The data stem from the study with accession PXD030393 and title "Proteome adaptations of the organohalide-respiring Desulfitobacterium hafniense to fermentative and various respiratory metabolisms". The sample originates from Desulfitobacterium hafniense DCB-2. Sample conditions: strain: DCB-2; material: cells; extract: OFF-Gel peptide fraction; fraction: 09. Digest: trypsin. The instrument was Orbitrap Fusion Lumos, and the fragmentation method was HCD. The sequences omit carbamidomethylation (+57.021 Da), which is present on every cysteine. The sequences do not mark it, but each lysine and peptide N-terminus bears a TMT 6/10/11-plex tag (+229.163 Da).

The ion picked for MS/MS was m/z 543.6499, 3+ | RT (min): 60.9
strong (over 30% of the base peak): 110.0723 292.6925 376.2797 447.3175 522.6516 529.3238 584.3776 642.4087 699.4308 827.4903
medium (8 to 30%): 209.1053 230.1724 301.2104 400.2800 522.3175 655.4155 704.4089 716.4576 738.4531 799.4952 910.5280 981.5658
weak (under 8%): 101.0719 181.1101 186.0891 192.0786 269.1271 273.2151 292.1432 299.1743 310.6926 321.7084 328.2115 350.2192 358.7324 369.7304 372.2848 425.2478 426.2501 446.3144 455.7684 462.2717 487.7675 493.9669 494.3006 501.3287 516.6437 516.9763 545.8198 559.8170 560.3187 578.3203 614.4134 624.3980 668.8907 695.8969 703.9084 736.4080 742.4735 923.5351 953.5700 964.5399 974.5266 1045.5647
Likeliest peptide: AVEIGQM[+15.9949]AHAK - secure, 99%
Modifications: oxidation on M7 | Elemental formula: C65[13C]8H123N17[15N]2O20S | Theoretical neutral mass: 1627.9122 Da | Explained intensity: 80% | Cleavages seen: 10 of 10 | Source protein: Probable glycine dehydrogenase (decarboxylating) subunit 1 (gcvPA, B8FT31) | Protein's organism: Desulfitobacterium hafniense | Neutral mass: 1627.928 Da
Marked peaks: 101.07 -> immonium Q, 110.07 -> immonium H, 181.11 -> internal AH-CO, 186.09 -> internal GQ, 209.11 -> internal AH, 230.17 -> tag ion, 273.22 -> a1, 292.69 -> y3 2+, 299.17 -> internal IGQ, 301.21 -> b1, 328.21 -> y4 2+, 372.28 -> a2, 376.28 -> y1, 400.28 -> b2, 447.32 -> y2, 501.33 -> a3, 522.32 -> precursor-CH4SO 3+, 529.32 -> b3, 584.38 -> y3, 614.41 -> a4, 624.40 -> b4-H2O, 642.41 -> b4, 655.42 -> y4, 699.43 -> b5, 738.45 -> y5-CH4SO, 799.50 -> a6, 827.49 -> b6, 910.53 -> b7-CH4SO, 923.54 -> y7-CH4SO, 974.53 -> b7, 981.57 -> b8-CH4SO, 1045.56 -> b8